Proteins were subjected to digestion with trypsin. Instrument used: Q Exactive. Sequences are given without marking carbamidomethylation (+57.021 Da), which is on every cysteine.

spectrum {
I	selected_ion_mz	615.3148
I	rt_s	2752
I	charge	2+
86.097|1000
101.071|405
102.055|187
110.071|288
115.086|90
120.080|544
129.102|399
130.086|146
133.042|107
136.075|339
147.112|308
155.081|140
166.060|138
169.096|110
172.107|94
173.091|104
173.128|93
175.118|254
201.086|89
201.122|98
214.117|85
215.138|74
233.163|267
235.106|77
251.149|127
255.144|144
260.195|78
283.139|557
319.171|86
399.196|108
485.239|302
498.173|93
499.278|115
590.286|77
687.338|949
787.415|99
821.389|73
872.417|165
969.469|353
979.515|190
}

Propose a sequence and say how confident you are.
LFPGQPAAESGR
Confidence in the match: very strong, 99%

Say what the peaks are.
86.097 (immonium L/I), 101.071 (immonium Q), 102.055 (immonium E), 120.080 (immonium F), 155.081 (int PG), 169.096 (int PA), 173.091 (int AE-CO), 175.118 (y1+), 201.086 (int AE), 233.163 (a2+), 283.139 (int PGQ), 319.171 (y3+), 399.196 (y8-H2O++), 485.239 (y10++), 590.286 (y6+), 687.338 (y7+), 872.417 (y9+), 969.469 (y10+)

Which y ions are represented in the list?
y1, y3, y6, y7, y9 and y10.

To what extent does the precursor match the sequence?
The calculated value is m/z 615.3173, and the resulting error is -4.1 ppm.